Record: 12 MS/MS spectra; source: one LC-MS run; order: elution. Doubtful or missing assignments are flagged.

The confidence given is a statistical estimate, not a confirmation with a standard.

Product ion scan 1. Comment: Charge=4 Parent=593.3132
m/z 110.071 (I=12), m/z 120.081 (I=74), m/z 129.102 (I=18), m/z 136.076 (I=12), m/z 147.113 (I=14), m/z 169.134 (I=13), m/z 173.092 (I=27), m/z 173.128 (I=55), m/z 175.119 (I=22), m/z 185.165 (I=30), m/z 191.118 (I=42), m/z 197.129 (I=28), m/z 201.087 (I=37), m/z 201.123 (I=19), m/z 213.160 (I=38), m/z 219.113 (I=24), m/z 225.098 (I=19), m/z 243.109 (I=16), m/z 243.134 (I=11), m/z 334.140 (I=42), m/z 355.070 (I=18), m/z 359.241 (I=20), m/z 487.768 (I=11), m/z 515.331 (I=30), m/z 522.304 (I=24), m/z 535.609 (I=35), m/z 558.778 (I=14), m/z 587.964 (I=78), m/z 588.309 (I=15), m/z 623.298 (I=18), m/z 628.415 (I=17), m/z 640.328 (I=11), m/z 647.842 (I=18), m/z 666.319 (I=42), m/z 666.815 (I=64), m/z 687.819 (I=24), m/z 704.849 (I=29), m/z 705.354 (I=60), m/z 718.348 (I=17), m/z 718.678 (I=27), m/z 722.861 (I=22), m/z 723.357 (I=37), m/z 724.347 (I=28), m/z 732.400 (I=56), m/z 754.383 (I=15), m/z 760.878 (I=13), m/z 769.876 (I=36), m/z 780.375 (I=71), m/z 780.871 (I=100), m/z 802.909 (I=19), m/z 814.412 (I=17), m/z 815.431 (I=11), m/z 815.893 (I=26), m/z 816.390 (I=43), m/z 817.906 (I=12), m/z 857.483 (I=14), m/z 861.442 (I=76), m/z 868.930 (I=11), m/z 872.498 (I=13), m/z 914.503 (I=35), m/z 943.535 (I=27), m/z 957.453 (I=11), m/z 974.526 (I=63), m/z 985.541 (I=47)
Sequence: unknown

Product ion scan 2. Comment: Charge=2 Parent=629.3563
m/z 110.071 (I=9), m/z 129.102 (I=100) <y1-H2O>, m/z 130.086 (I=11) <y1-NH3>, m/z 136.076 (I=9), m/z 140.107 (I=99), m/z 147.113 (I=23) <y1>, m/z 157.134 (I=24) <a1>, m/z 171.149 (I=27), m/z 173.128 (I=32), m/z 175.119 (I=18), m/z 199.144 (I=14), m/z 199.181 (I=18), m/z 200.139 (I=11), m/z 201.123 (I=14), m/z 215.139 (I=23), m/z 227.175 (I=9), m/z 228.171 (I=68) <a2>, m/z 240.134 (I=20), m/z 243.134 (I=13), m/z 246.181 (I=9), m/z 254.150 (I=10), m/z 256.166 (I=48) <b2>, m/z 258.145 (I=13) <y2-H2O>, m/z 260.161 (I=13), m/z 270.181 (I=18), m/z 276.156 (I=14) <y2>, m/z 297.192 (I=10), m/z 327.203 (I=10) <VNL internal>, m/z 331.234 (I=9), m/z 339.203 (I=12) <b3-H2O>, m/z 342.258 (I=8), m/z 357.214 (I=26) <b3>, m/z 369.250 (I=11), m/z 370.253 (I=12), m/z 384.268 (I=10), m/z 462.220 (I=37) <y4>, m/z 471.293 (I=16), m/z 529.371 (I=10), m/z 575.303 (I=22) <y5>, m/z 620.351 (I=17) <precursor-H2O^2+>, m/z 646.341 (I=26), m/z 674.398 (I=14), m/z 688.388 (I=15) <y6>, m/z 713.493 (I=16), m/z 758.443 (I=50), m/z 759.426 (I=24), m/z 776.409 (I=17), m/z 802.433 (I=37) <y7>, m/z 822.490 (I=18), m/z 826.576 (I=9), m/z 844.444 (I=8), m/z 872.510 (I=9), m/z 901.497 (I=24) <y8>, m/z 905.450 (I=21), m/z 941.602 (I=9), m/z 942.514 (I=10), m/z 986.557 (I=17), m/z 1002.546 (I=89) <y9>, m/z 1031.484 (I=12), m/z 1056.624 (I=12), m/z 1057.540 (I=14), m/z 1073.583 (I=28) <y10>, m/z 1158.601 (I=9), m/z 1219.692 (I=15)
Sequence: K[Propionyl]ATVNLLGEEK, probability 90%
Cleavages seen: 9 of 10

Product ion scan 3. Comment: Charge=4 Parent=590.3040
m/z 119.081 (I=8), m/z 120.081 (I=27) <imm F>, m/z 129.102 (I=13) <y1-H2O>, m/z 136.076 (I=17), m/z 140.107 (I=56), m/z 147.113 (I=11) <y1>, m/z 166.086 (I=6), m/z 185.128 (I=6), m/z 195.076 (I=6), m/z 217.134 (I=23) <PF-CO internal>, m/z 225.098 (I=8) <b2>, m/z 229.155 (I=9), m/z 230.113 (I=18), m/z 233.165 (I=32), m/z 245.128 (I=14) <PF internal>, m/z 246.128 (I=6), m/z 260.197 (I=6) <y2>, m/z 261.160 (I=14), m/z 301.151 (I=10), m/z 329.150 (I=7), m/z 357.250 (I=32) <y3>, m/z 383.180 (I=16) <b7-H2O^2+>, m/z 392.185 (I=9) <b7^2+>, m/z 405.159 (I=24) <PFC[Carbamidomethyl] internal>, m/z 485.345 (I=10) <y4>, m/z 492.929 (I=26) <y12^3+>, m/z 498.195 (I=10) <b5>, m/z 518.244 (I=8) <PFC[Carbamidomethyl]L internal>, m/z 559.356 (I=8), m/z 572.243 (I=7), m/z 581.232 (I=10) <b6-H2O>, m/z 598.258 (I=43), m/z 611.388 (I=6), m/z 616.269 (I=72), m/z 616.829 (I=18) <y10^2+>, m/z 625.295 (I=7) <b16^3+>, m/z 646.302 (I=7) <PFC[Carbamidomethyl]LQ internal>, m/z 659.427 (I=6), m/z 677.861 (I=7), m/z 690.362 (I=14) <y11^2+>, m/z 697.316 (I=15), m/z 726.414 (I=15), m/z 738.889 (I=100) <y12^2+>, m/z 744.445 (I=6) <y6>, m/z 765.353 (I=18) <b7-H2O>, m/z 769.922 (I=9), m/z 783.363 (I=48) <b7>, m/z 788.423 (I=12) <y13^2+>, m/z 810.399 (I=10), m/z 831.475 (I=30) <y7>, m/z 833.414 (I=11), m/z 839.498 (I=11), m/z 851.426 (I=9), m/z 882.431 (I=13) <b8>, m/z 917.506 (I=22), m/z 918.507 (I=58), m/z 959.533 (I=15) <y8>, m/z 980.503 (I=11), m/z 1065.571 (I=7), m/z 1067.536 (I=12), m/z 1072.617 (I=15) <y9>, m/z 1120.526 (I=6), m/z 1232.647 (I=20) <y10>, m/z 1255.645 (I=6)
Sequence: HSTGDTK[Propionyl]VPFC[Carbamidomethyl]LQSC[Carbamidomethyl]VKPLK, probability 90%
Cleavages seen: 14 of 19

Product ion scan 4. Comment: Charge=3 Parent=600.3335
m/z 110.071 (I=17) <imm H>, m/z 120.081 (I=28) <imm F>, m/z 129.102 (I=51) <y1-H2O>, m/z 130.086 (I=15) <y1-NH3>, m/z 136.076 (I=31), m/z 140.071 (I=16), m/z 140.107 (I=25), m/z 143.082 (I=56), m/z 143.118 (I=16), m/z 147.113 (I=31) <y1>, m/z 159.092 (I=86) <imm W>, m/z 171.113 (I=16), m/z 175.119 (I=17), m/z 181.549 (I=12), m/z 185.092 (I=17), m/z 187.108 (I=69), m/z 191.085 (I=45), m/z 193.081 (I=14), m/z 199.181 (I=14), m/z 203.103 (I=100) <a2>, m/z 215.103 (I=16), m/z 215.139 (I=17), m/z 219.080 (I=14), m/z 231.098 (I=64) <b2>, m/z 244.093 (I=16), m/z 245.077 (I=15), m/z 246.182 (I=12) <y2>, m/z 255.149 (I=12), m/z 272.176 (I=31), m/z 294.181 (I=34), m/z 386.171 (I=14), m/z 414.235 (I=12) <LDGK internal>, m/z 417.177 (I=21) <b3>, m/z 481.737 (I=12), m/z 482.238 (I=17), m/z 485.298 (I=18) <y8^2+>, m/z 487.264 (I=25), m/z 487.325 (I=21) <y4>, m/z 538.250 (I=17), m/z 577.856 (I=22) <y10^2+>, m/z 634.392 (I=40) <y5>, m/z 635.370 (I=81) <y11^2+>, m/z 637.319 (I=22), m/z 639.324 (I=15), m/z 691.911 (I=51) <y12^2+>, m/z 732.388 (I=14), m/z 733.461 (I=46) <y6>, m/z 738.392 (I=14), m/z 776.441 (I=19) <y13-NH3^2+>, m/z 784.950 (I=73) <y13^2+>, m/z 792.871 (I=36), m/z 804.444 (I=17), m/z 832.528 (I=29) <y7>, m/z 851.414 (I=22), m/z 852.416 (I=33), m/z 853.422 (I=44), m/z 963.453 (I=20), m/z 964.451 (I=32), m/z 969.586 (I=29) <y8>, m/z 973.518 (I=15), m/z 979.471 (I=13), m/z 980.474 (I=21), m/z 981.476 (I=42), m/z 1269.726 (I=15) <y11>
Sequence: TEWLDGKHVVFGK[Propionyl]VK, probability 85%
Cleavages seen: 11 of 14

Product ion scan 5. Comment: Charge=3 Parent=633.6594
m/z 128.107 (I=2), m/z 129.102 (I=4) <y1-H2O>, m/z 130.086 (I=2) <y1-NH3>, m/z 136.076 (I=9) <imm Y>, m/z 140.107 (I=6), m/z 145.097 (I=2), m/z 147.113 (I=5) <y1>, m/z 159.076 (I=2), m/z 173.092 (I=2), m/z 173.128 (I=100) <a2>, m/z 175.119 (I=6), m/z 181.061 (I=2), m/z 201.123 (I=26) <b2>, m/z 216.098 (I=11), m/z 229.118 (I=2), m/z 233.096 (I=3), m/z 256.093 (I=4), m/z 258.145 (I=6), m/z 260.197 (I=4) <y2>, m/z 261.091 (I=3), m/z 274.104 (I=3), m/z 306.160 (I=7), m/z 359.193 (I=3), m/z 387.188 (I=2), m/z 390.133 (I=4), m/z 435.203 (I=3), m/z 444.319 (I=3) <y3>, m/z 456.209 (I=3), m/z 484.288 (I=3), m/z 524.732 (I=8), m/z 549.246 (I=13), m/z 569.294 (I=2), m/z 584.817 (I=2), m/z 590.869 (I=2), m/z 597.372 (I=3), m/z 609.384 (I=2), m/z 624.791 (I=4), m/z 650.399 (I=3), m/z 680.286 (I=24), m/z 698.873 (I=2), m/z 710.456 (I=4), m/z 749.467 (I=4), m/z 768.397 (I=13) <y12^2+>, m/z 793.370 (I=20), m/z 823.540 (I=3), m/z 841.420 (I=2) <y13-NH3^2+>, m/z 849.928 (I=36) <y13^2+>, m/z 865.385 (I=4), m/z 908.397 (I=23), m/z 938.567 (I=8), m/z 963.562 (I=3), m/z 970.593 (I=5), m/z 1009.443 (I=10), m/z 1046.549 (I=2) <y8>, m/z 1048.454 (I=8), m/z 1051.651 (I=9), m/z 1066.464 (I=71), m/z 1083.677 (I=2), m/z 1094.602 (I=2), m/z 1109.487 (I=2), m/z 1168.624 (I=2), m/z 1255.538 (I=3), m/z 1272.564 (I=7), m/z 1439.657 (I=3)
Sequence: SIYGERFPDENFK[Propionyl]LK, probability 40%

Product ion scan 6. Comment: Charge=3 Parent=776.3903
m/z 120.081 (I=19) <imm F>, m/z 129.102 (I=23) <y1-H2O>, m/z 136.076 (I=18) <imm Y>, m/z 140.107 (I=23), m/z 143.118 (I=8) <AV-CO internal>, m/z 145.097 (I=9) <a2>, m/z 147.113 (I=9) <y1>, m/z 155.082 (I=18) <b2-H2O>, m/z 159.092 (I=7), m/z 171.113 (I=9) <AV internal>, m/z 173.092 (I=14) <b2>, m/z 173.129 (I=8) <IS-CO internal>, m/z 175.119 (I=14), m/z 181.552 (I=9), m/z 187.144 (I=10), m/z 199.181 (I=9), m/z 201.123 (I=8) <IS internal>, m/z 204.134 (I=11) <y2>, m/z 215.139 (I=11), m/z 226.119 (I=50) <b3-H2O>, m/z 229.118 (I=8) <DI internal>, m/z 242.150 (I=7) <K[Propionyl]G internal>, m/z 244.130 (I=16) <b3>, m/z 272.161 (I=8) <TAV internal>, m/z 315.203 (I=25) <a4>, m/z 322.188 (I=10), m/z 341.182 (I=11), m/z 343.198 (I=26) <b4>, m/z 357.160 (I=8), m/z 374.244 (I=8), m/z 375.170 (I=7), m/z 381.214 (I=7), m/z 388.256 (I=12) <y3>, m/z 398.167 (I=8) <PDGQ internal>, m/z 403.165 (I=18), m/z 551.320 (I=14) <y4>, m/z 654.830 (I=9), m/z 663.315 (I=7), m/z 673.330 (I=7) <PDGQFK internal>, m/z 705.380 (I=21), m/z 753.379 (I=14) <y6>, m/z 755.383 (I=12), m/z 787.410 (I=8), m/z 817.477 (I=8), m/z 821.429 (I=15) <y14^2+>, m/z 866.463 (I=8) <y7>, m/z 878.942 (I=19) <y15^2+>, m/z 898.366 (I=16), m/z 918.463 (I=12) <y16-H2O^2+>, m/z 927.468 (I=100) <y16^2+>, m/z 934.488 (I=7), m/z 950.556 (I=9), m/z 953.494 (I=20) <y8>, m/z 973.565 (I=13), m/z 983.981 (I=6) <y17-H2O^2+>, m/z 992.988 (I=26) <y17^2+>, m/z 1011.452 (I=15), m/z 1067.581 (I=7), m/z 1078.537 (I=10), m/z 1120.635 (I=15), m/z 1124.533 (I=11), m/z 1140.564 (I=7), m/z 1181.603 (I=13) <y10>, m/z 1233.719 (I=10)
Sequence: ATAVMPDGQFKDISLSDYK[Propionyl]GK, probability 90%
Cleavages seen: 14 of 20

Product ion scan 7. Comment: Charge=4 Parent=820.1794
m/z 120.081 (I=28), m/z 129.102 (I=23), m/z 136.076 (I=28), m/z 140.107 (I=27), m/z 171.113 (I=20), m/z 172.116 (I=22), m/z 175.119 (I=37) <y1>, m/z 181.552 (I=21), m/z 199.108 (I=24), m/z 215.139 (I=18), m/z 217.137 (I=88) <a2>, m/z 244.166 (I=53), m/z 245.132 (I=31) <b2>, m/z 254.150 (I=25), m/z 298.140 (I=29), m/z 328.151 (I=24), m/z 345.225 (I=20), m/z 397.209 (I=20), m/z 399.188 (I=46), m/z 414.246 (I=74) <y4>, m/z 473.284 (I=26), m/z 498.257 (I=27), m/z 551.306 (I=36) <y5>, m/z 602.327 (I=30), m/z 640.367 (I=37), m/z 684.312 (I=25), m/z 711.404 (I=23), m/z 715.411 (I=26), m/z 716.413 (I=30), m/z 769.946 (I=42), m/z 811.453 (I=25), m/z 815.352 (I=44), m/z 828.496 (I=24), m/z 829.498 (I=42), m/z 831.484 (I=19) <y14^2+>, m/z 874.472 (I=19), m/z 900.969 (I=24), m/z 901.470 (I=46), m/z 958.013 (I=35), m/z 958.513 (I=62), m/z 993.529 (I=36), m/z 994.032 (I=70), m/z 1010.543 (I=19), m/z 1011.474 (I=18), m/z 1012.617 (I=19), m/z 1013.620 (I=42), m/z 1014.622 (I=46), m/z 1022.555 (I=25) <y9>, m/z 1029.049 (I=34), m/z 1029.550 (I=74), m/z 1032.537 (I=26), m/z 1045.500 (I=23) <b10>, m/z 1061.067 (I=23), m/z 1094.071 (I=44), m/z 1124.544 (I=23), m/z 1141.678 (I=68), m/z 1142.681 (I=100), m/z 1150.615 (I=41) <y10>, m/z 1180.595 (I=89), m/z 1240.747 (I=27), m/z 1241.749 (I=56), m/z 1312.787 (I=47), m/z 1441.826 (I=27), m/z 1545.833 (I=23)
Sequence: MIQDGKGDVTITNDGATILK[Propionyl]QMQVLHPAAR, probability 35%

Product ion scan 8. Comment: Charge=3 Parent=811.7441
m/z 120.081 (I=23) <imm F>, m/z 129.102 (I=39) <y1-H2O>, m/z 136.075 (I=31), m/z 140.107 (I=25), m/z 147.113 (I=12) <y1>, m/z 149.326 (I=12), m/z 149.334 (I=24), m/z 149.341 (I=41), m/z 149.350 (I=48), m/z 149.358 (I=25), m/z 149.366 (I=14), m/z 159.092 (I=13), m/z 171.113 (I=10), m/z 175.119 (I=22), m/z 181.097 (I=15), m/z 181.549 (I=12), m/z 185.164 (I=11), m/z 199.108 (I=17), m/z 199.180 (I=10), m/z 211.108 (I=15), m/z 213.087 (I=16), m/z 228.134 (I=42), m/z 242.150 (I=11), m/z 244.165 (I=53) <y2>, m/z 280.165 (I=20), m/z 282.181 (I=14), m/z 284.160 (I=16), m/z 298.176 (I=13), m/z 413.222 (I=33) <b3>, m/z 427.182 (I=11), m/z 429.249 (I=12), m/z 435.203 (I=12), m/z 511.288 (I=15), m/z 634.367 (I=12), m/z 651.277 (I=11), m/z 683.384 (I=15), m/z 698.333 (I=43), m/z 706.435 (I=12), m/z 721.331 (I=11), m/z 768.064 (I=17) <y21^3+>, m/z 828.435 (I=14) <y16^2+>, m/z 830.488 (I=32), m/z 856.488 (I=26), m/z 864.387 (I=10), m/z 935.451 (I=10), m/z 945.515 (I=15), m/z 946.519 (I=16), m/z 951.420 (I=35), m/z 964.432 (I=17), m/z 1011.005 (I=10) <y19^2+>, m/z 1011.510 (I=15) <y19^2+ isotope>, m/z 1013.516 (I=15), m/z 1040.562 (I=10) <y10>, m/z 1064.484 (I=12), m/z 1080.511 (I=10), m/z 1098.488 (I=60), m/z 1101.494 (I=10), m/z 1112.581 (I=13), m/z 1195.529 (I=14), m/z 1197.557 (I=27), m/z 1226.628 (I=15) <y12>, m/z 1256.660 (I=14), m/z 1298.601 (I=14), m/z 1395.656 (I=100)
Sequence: MPK[Propionyl]FSMPGFKGEGPDVDVTLPK, probability 40%

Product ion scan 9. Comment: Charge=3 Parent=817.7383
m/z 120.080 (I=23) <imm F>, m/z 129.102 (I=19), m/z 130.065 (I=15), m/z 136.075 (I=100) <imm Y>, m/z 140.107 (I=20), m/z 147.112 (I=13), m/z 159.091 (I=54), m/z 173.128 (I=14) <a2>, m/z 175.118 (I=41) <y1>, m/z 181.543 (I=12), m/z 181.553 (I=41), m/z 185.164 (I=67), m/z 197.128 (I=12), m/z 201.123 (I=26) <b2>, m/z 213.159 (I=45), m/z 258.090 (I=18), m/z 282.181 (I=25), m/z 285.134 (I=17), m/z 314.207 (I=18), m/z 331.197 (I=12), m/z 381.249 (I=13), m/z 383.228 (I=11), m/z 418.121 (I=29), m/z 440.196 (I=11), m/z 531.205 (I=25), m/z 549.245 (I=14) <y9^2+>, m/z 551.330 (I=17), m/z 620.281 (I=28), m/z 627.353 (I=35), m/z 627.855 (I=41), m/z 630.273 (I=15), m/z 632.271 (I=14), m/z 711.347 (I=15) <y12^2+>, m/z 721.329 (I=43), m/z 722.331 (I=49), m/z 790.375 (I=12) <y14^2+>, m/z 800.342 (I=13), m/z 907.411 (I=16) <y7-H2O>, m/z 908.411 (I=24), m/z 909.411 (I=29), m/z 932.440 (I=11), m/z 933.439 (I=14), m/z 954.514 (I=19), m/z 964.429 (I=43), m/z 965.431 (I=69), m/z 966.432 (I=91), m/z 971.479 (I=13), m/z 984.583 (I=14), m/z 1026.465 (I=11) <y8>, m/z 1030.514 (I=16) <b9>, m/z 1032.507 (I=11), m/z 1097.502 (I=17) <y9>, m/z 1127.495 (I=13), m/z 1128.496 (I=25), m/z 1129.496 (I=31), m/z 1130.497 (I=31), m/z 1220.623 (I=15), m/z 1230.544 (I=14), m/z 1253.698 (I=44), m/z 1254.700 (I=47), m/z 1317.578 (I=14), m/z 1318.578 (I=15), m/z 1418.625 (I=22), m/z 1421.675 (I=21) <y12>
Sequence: ISYFTFIGTPVQATN[Deamidated]MNDFKR, probability 40%; or ISYFTFIGTPVQATNMN[Deamidated]DFKR, probability 25%
Too few site-determining ions to place the modification firmly.

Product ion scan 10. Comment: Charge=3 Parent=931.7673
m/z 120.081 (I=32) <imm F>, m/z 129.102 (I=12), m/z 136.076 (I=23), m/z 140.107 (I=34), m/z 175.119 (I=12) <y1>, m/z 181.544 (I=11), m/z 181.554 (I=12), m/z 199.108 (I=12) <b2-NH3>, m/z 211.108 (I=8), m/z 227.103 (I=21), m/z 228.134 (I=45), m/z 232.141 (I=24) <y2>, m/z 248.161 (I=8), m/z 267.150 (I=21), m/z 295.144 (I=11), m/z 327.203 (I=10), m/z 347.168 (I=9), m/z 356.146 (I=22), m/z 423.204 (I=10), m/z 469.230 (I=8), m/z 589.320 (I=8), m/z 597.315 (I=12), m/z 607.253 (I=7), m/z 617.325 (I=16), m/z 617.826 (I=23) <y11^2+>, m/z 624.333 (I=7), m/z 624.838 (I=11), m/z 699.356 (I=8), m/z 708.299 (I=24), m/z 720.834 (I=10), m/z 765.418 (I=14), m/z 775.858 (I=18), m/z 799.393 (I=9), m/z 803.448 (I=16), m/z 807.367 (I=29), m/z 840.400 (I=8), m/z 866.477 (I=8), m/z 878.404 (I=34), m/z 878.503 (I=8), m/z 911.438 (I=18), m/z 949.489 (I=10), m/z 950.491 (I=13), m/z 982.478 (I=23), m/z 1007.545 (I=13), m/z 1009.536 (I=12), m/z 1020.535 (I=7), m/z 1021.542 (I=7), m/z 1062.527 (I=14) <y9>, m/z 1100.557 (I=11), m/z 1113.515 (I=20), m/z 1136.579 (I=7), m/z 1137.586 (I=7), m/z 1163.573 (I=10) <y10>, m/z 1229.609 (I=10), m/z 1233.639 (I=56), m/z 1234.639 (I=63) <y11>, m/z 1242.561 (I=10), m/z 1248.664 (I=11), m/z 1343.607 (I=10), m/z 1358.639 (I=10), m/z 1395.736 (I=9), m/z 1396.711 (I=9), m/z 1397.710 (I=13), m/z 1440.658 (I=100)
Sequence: SKGFGFVC[Carbamidomethyl]FSSPEEATK[Carbamidomethyl]AVTEMNGR, probability 30%; or SKGFGFVC[Carbamidomethyl]FSSPEEATKAVTEM[Carbamidomethyl]NGR, probability 5%
Too few site-determining ions to place the modification firmly.

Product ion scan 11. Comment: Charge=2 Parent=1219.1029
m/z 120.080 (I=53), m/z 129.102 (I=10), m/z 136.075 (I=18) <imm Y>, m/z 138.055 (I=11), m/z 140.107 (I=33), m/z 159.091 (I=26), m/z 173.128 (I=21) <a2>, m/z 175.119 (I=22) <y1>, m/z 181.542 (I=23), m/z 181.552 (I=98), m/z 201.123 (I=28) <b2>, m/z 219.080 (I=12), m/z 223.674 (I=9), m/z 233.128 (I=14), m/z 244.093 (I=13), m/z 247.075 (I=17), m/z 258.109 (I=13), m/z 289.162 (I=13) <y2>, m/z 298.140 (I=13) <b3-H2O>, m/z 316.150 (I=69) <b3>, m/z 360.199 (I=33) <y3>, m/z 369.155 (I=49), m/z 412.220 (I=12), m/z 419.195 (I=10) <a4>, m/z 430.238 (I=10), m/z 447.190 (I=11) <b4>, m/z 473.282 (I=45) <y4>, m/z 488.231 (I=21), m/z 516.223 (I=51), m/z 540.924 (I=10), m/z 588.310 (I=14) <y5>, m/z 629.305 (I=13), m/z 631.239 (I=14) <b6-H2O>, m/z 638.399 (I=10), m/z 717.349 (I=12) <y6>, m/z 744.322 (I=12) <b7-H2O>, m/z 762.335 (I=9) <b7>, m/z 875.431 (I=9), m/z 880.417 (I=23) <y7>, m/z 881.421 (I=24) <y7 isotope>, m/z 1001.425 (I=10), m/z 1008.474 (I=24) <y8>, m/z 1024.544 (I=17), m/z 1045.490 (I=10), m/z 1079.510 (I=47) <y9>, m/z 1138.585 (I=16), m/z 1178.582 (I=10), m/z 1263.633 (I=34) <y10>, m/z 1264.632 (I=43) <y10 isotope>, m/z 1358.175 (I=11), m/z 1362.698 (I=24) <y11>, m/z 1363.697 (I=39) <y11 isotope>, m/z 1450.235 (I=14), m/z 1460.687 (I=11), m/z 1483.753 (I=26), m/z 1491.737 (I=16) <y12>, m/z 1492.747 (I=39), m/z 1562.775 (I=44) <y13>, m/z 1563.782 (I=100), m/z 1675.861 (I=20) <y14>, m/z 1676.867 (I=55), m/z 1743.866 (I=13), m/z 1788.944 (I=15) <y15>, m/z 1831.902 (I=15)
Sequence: SLDMDSIIAEVK[Propionyl]AQYEDIANR, probability 90%
Cleavages seen: 18 of 20

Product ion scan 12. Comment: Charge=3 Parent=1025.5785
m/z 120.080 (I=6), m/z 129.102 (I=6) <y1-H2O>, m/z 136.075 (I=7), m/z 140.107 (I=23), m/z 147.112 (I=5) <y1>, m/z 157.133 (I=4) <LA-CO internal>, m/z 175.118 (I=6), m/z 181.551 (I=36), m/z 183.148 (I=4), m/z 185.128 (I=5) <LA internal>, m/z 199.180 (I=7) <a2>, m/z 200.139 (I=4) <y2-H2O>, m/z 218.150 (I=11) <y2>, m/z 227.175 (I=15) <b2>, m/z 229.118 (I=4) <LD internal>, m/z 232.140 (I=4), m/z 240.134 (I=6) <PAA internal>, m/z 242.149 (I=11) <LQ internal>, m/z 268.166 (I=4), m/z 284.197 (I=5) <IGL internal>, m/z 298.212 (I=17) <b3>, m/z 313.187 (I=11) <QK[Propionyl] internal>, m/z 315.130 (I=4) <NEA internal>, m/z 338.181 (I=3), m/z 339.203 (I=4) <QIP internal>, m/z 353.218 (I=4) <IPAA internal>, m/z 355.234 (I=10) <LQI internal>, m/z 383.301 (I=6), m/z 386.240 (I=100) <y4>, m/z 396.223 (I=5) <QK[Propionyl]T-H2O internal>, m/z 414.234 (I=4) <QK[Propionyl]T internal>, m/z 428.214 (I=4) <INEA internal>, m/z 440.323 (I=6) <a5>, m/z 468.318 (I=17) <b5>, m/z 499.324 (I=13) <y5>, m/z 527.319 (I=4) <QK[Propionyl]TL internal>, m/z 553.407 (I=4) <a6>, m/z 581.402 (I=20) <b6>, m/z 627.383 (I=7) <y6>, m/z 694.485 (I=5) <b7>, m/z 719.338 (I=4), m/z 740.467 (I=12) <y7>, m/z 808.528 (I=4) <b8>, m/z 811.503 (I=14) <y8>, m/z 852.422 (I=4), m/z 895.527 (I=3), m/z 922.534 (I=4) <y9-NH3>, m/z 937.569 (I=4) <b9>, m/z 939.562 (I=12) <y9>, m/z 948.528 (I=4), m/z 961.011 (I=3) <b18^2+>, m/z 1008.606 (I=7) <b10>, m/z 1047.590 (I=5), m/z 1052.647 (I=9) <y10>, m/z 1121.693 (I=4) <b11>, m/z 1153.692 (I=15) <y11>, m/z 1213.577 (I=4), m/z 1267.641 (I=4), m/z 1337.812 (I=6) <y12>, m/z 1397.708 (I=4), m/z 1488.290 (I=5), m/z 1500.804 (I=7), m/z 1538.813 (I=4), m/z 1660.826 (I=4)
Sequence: ILAIGLINEALDEGDAQK[Propionyl]TLQALQIPAAK isolated at M+1, probability 90%
Cleavages seen: 20 of 28

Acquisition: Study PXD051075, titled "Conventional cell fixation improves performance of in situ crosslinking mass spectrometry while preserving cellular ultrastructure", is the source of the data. The study covers Escherichia coli and Homo sapiens. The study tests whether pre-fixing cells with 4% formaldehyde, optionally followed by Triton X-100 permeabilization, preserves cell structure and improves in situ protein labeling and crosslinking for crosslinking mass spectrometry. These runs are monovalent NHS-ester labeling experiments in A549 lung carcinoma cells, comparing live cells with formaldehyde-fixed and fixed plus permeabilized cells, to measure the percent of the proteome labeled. Sample details: strain: A549; material: cells; treatment: no fixation; dose: 1 mM labeling reagent; time: 30 min labeling; medium: Ham's F-12K with 10% FBS. Peptides were produced with trypsin as the protease. MS instrument: Orbitrap Eclipse | fragmentation: HCD.